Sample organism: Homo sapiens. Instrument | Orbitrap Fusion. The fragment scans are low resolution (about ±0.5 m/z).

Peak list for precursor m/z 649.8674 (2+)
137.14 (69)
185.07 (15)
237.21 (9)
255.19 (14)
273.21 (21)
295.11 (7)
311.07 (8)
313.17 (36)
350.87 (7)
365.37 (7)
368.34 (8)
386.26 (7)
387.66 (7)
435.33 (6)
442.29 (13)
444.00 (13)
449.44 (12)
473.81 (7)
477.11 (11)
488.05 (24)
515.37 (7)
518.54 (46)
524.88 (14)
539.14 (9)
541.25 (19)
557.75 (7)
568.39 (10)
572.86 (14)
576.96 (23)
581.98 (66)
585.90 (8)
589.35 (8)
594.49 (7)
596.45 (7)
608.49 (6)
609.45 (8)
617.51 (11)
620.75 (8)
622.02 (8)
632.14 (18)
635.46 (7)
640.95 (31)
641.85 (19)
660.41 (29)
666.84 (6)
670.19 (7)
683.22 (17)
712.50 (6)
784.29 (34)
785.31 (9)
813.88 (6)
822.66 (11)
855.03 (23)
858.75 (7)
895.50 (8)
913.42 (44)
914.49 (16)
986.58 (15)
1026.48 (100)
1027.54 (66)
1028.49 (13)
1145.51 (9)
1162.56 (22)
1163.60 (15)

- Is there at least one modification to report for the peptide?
  Yep: a heavy SILAC label on K1, a heavy SILAC label on K2 and a heavy SILAC label on R10.

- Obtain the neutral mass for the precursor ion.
  Result 1297.720 Da; calc: (m/z − 1.00728) × 2.

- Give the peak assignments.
  185.07 y1 | 313.17 y2 | 442.29 y3 | 541.25 y4 | 670.19 y5 | 784.29 y6 | 913.42 y7 | 1026.48 y8 | 1162.56 y9 | 581.98 y9++ | 273.21 b2 | 386.26 b3 | 515.37 b4 | 986.58 b8 | 557.75 b9++ | 295.11 y2-H2O | 1145.51 y9-NH3 | 572.86 y9-H2O++ | 255.19 b2-H2O | 368.34 b3-H2O | 640.95 precursor-H2O++ | 785.31 y6 M+1 | 914.49 y7 M+1 | 1027.54 y8 M+1 | 1163.60 y9 M+1

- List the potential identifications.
  K[+8.0142]K[+8.0142]LENEVEQR[+10.0083]
Certainty: high, 99%

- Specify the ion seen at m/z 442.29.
  m/z 442.29 = y3; the last 3 residues (EQR), charge 1+.